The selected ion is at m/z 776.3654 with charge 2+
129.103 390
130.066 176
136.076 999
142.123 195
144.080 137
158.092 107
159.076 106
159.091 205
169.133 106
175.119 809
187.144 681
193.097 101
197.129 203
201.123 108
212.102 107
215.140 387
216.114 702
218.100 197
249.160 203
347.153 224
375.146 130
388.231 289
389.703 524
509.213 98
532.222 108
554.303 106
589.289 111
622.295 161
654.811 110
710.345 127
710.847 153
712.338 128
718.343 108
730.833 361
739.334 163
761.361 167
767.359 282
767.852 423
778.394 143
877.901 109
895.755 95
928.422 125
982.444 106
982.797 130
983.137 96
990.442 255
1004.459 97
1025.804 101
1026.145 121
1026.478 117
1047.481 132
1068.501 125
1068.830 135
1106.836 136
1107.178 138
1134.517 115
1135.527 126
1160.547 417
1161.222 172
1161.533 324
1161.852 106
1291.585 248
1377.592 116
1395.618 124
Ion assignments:
mz,ion
175.119,y1 +R
509.213,y4 +SSC[+57.0215]
622.295,y5 +L
778.394,y6 +R
389.703,y6^2
589.289,y10^2
654.811,y11^2 +M
375.146,b2 +[+57.0215]-WM
1377.592,b11
158.092,y1-17
761.361,y6-17
990.442,y8-17
1160.547,y10-17
1291.585,y11-17
1026.478,b8-17
216.114,a1
347.153,a2
767.359,prec-18^2
767.852,prec-17^2
159.091,imm. W
Candidate peptides:
1. [+57.0215]-WMGLNDRLSSC[+57.0215]R (85%)
2. anything else (15%)
Formula: C63H102N22O20S2 | Precursor mass error: +5.2 ppm | Protein match: Gamma-crystallin S (CRYGS, P22914) | Location: 73-84 | Measured neutral mass: 1550.716 Da | Residues the ladder does not order: G3-D6, S9-C11

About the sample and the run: The analysed material came from Homo sapiens. Recorded for this sample: material: lens fiber cells; extract: urea-insoluble fraction; lens region: outer nucleus. Cleavage enzyme: trypsin. Tandem mass spectra were obtained on Q Exactive by means of HCD fragmentation.